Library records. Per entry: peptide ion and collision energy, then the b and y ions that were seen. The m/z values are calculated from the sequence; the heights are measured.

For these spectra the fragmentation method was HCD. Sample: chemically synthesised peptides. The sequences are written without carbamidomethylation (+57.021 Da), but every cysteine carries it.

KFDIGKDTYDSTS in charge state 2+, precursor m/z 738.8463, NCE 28
106.050(7.4) = y(1)
207.098(61.1) = y(2)
276.171(42.6) = b(2)
294.130(13.0) = y(3)
391.198(79.6) = b(3)
409.157(5.6) = y(4)
504.282(68.5) = b(4)
534.772(7.4) = b(9)++
561.303(16.7) = b(5)
572.220(5.6) = y(5)
592.285(100.0) = b(10)++
635.801(55.6) = b(11)++
673.268(7.4) = y(6)
686.325(74.1) = b(12)++
689.398(29.6) = b(6)
788.294(5.6) = y(7)
804.425(24.1) = b(7)
905.473(24.1) = b(8)
916.389(9.3) = y(8)
973.411(55.6) = y(9)
1068.536(35.2) = b(9)
1086.495(38.9) = y(10)
1183.563(48.1) = b(10)
1201.522(55.6) = y(11)
1270.595(22.2) = b(11)
1348.590(33.3) = y(12)

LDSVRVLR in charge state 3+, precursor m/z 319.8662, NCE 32
175.119(95.0) = y(1)
288.203(24.0) = y(2)
321.724(10.0) = y(5)++
365.240(100.0) = y(6)++
387.271(43.0) = y(3)
422.754(93.0) = y(7)++
670.388(9.0) = b(6)

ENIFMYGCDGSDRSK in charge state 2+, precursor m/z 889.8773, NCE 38
147.113(4.0) = y(1)
234.145(4.0) = y(2)
244.093(100.0) = b(2)
357.177(36.0) = b(3)
390.246(23.0) = y(3)
491.206(3.0) = y(9)++
504.245(2.0) = b(4)
505.273(2.0) = y(4)
572.738(3.0) = y(10)++
649.326(53.0) = y(6)
764.353(9.0) = y(7)
924.384(7.0) = y(8)
981.405(45.0) = y(9)
1144.469(52.0) = y(10)
1275.509(31.0) = y(11)
1422.578(23.0) = y(12)

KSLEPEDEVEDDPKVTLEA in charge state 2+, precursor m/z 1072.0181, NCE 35
216.134(15.0) = b(2)
219.098(7.0) = y(2)
329.218(15.0) = b(3)
332.182(4.0) = y(3)
433.229(5.0) = y(4)
458.261(67.0) = b(4)
532.298(5.0) = y(5)
555.314(6.0) = b(5)
660.393(4.0) = y(6)
684.356(14.0) = b(6)
693.799(4.0) = b(12)++
757.445(100.0) = y(7)
799.383(30.0) = b(7)
843.391(3.0) = y(15)++
855.907(16.0) = b(15)++
906.431(6.0) = b(16)++
928.426(16.0) = b(8)
962.973(4.0) = b(17)++
1027.494(22.0) = b(9)
1156.537(8.0) = b(10)
1271.564(14.0) = b(11)
1386.591(44.0) = b(12)

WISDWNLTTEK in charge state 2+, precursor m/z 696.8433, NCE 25
147.113(2.0) = y(1)
276.155(2.0) = y(2)
300.171(28.0) = b(2)
377.203(6.0) = y(3)
387.203(3.0) = b(3)
478.251(8.0) = y(4)
502.230(2.0) = b(4)
591.335(4.0) = y(5)
705.378(9.0) = y(6)
891.457(9.0) = y(7)
1006.484(8.0) = y(8)
1093.516(100.0) = y(9)
1206.600(8.0) = y(10)
1246.574(1.0) = b(10)

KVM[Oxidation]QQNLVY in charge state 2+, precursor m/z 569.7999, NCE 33
182.081(41.0) = y(1)
228.171(3.0) = b(2)
281.150(16.0) = y(2)
316.165(7.0) = b(5)++
373.187(37.0) = b(6)++
375.206(12.0) = b(3)
429.729(32.0) = b(7)++
503.265(7.0) = b(4)
631.323(22.0) = b(5)
745.366(100.0) = b(6)
858.450(65.0) = b(7)
957.519(10.0) = b(8)

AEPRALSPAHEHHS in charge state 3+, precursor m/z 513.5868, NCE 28
106.050(5.4) = y(1)
201.087(29.7) = b(2)
243.109(31.1) = y(2)
319.685(2.7) = b(6)++
323.638(36.5) = y(5)++
363.201(6.8) = b(7)++
380.168(13.5) = y(3)
407.683(43.2) = y(7)++
411.727(9.5) = b(8)++
451.199(8.1) = y(8)++
509.210(20.3) = y(4)
515.775(21.6) = b(10)++
580.296(28.4) = b(11)++
638.362(8.1) = b(6)
646.269(31.1) = y(5)
648.826(100.0) = b(12)++
669.837(78.4) = y(12)++
725.394(37.8) = b(7)
734.358(2.7) = y(13)++
814.359(13.5) = y(7)
893.484(31.1) = b(9)
901.391(1.4) = y(8)
1030.543(1.4) = b(10)
1159.585(4.1) = b(11)